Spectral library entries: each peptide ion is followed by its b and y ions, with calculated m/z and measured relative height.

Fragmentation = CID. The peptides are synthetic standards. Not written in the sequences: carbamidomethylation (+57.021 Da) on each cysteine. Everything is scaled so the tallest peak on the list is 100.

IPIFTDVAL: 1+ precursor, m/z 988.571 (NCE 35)
302.207 : 1 <y3>,
324.228 : 2 <b3>,
417.234 : 1 <y4>,
471.297 : 7 <b4>,
518.282 : 1 <y5>,
572.344 : 7 <b5>,
665.350 : 9 <y6>,
687.371 : 48 <b6>,
778.435 : 1 <y7>,
786.440 : 100 <b7>,
857.477 : 96 <b8>,
875.487 : 10 <y8>

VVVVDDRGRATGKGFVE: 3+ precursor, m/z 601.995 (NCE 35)
199.144 : 10 <b2>,
247.129 : 5 <y2>,
290.160 : 1 <y5(2+)>,
298.213 : 7 <b3>,
369.195 : 2 <y7(2+)>,
392.222 : 2 <b7(2+)>,
394.197 : 1 <y3>,
397.281 : 4 <b4>,
404.714 : 2 <y8(2+)>,
420.732 : 1 <b8(2+)>,
451.219 : 2 <y4>,
511.275 : 2 <y10(2+)>,
512.308 : 7 <b5>,
534.301 : 5 <b10(2+)>,
579.314 : 5 <y5>,
589.325 : 22 <y11(2+)>,
613.336 : 2 <b12(2+)>,
627.335 : 8 <b6>,
636.335 : 1 <y6>,
646.839 : 40 <y12(2+)>,
677.383 : 26 <b13(2+)>,
704.352 : 6 <y13(2+)>,
705.894 : 10 <b14(2+)>,
737.383 : 3 <y7>,
753.887 : 21 <y14(2+)>,
779.428 : 65 <b15(2+)>,
783.436 : 3 <b7>,
803.421 : 100 <y15(2+)>,
808.420 : 4 <y8>,
828.963 : 61 <b16(2+)>,
840.457 : 1 <b8>,
852.955 : 15 <y16(2+)>,
964.521 : 1 <y9>,
996.559 : 1 <b9>,
1021.543 : 1 <y10>,
1407.698 : 1 <y13>

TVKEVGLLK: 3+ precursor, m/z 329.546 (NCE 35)
147.113 : 4 <y1>,
165.113 : 1 <b3(2+)>,
187.144 : 4 <y3(2+)>,
201.123 : 20 <b2>,
215.655 : 10 <y4(2+)>,
229.634 : 3 <b4(2+)>,
260.197 : 17 <y2>,
265.189 : 44 <y5(2+)>,
279.168 : 8 <b5(2+)>,
307.679 : 7 <b6(2+)>,
329.218 : 1 <b3>,
329.710 : 1 <y6(2+)>,
364.221 : 3 <b7(2+)>,
373.281 : 13 <y3>,
393.758 : 100 <y7(2+)>,
420.763 : 1 <b8(2+)>,
430.302 : 40 <y4>,
443.292 : 31 <y8(2+)>,
458.261 : 5 <b4>,
529.371 : 2 <y5>,
557.329 : 5 <b5>,
614.351 : 4 <b6>,
658.413 : 2 <y6>,
727.435 : 1 <b7>,
840.519 : 1 <b8>

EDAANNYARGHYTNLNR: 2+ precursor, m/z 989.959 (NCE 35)
289.162 : 1 <y2>,
316.114 : 1 <b3>,
387.151 : 1 <b4>,
402.246 : 6 <y3>,
501.194 : 3 <b5>,
516.289 : 7 <y4>,
565.794 : 5 <y9(2+)>,
600.263 : 8 <b11(2+)>,
601.313 : 5 <y10(2+)>,
615.237 : 4 <b6>,
617.337 : 14 <y5>,
681.795 : 2 <b12(2+)>,
682.845 : 13 <y11(2+)>,
732.319 : 14 <b13(2+)>,
778.300 : 7 <b7>,
780.400 : 46 <y6>,
789.340 : 20 <b14(2+)>,
796.887 : 21 <y13(2+)>,
832.406 : 20 <y14(2+)>,
845.882 : 32 <b15(2+)>,
849.337 : 6 <b8>,
902.904 : 8 <b16(2+)>,
917.459 : 52 <y7>,
925.438 : 100 <y16(2+)>,
974.480 : 73 <y8>,
1005.438 : 21 <b9>,
1062.460 : 13 <b10>,
1199.519 : 16 <b11>,
1201.619 : 5 <y10>,
1362.582 : 17 <b12>,
1364.682 : 2 <y11>,
1463.630 : 9 <b13>,
1478.725 : 1 <y12>,
1577.673 : 7 <b14>,
1663.805 : 2 <y14>,
1690.757 : 3 <b15>,
1804.800 : 24 <b16>

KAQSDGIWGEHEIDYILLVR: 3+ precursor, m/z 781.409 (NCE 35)
250.681 : 1 <y4(2+)>,
274.187 : 3 <y2>,
294.143 : 1 <b6(2+)>,
307.223 : 1 <y5(2+)>,
328.198 : 1 <b3>,
387.271 : 6 <y3>,
388.755 : 1 <y6(2+)>,
415.230 : 1 <b4>,
472.235 : 1 <b9(2+)>,
500.355 : 13 <y4>,
530.257 : 13 <b5>,
567.332 : 2 <y9(2+)>,
587.278 : 2 <b6>,
605.286 : 33 <b11(2+)>,
613.440 : 14 <y5>,
635.861 : 34 <y10(2+)>,
669.807 : 75 <b12(2+)>,
700.362 : 15 <b7>,
700.383 : 15 <y11(2+)>,
726.349 : 27 <b13(2+)>,
728.893 : 14 <y12(2+)>,
776.503 : 17 <y6>,
821.933 : 30 <y13(2+)>,
865.394 : 14 <b15(2+)>,
878.475 : 3 <y14(2+)>,
886.442 : 8 <b8>,
891.530 : 51 <y7>,
906.986 : 57 <y15(2+)>,
921.936 : 18 <b16(2+)>,
943.463 : 6 <b9>,
964.499 : 18 <y16(2+)>,
978.479 : 17 <b17(2+)>,
1004.614 : 57 <y8>,
1008.015 : 41 <y17(2+)>,
1035.021 : 14 <b18(2+)>,
1072.506 : 48 <b10>,
1084.555 : 8 <b19(2+)>,
1107.563 : 100 <y19(2+)>,
1133.656 : 43 <y9>,
1209.565 : 1 <b11>,
1270.715 : 9 <y10>,
1338.607 : 1 <b12>,
1399.758 : 2 <y11>,
1451.691 : 1 <b13>,
1456.779 : 6 <y12>,
1566.718 : 1 <b14>,
1642.859 : 3 <y13>,
1755.943 : 1 <y14>,
1812.964 : 1 <y15>

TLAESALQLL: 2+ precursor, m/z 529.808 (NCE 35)
215.139 : 7 <b2>,
245.186 : 40 <y2>,
286.176 : 7 <b3>,
373.245 : 41 <y3>,
415.219 : 36 <b4>,
486.329 : 45 <y4>,
502.251 : 43 <b5>,
557.366 : 9 <y5>,
573.288 : 27 <b6>,
644.398 : 20 <y6>,
686.372 : 48 <b7>,
773.440 : 8 <y7>,
814.430 : 100 <b8>,
844.477 : 5 <y8>,
927.515 : 66 <b9>,
957.562 : 1 <y9>

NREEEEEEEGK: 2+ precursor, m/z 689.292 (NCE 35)
204.134 : 19 <y2>,
271.151 : 8 <b2>,
296.135 : 3 <y5(2+)>,
333.177 : 17 <y3>,
360.656 : 2 <y6(2+)>,
394.164 : 1 <b6(2+)>,
400.194 : 7 <b3>,
425.177 : 2 <y7(2+)>,
458.686 : 4 <b7(2+)>,
462.219 : 21 <y4>,
523.207 : 5 <b8(2+)>,
529.237 : 27 <b4>,
554.220 : 4 <y9(2+)>,
587.728 : 6 <b9(2+)>,
591.262 : 26 <y5>,
616.239 : 11 <b10(2+)>,
632.270 : 10 <y10(2+)>,
658.279 : 44 <b5>,
720.305 : 25 <y6>,
787.322 : 43 <b6>,
849.347 : 20 <y7>,
916.364 : 66 <b7>,
978.390 : 8 <y8>,
1045.407 : 78 <b8>,
1107.432 : 12 <y9>,
1174.449 : 100 <b9>,
1231.471 : 35 <b10>

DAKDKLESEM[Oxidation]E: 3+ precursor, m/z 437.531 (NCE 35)
148.060 : 8 <y1>,
158.087 : 1 <b3(2+)>,
187.071 : 2 <b2>,
279.648 : 1 <b5(2+)>,
295.096 : 2 <y2>,
315.166 : 1 <b3>,
336.190 : 1 <b6(2+)>,
400.711 : 6 <b7(2+)>,
424.138 : 1 <y3>,
430.193 : 1 <b4>,
441.200 : 1 <y7(2+)>,
444.227 : 1 <b8(2+)>,
498.713 : 1 <y8(2+)>,
508.748 : 11 <b9(2+)>,
511.170 : 1 <y4>,
558.288 : 1 <b5>,
562.761 : 1 <y9(2+)>,
582.266 : 100 <b10(2+)>,
598.279 : 1 <y10(2+)>,
640.213 : 1 <y5>,
671.372 : 1 <b6>,
753.297 : 1 <y6>,
800.415 : 1 <b7>,
881.392 : 1 <y7>,
887.447 : 1 <b8>,
996.419 : 1 <y8>,
1016.490 : 1 <b9>

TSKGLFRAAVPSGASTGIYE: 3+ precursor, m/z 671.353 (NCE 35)
244.147 : 1 <b5(2+)>,
311.124 : 22 <y2>,
317.182 : 1 <b3>,
374.203 : 1 <b4>,
395.732 : 1 <b7(2+)>,
424.208 : 1 <y3>,
431.251 : 1 <b8(2+)>,
466.769 : 1 <b9(2+)>,
481.229 : 1 <y4>,
487.287 : 1 <b5>,
564.830 : 1 <b11(2+)>,
582.277 : 2 <y5>,
608.346 : 1 <b12(2+)>,
634.356 : 1 <b6>,
636.857 : 1 <b13(2+)>,
672.375 : 1 <b14(2+)>,
715.891 : 4 <b15(2+)>,
740.346 : 1 <y7>,
763.386 : 1 <y15(2+)>,
766.415 : 6 <b16(2+)>,
790.457 : 1 <b7>,
794.926 : 7 <b17(2+)>,
797.368 : 1 <y8>,
819.928 : 1 <y16(2+)>,
848.439 : 1 <y17(2+)>,
851.468 : 100 <b18(2+)>,
861.494 : 1 <b8>,
884.400 : 1 <y9>,
912.486 : 1 <y18(2+)>,
932.999 : 57 <b19(2+)>,
956.002 : 1 <y19(2+)>,
981.452 : 6 <y10>,
1031.600 : 1 <b10>,
1080.521 : 1 <y11>,
1128.652 : 1 <b11>,
1151.558 : 1 <y12>,
1215.684 : 1 <b12>,
1222.595 : 1 <y13>

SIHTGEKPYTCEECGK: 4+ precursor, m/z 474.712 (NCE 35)
147.113 : 1 <y1>,
182.586 : 3 <y3(2+)>,
201.123 : 7 <b2>,
204.134 : 11 <y2>,
220.119 : 1 <b4(2+)>,
247.107 : 4 <y4(2+)>,
248.629 : 3 <b5(2+)>,
284.152 : 1 <b8(3+)>,
311.629 : 5 <y5(2+)>,
313.151 : 2 <b6(2+)>,
338.182 : 6 <b3>,
338.507 : 6 <b9(3+)>,
364.165 : 47 <y3>,
372.189 : 34 <b10(3+)>,
377.198 : 10 <b7(2+)>,
391.644 : 31 <y6(2+)>,
425.533 : 47 <b11(3+)>,
425.725 : 47 <b8(2+)>,
439.230 : 12 <b4>,
442.168 : 3 <y7(2+)>,
467.532 : 13 <y11(3+)>,
468.547 : 26 <b12(3+)>,
486.539 : 3 <y12(3+)>,
493.208 : 93 <y4>,
496.251 : 9 <b5>,
507.256 : 20 <b9(2+)>,
511.561 : 6 <b13(3+)>,
520.222 : 4 <y13(3+)>,
557.780 : 69 <b10(2+)>,
572.226 : 6 <y9(2+)>,
583.912 : 6 <b15(3+)>,
603.603 : 3 <y15(3+)>,
622.250 : 100 <y5>,
625.294 : 15 <b6>,
636.273 : 4 <y10(2+)>,
637.795 : 97 <b11(2+)>,
700.795 : 1 <y11(2+)>,
702.317 : 36 <b12(2+)>,
729.305 : 4 <y12(2+)>,
753.389 : 1 <b7>,
766.838 : 7 <b13(2+)>,
779.829 : 1 <y13(2+)>,
782.281 : 14 <y6>,
850.442 : 1 <b8>,
875.364 : 1 <b15(2+)>,
1013.505 : 1 <b9>,
1114.553 : 1 <b10>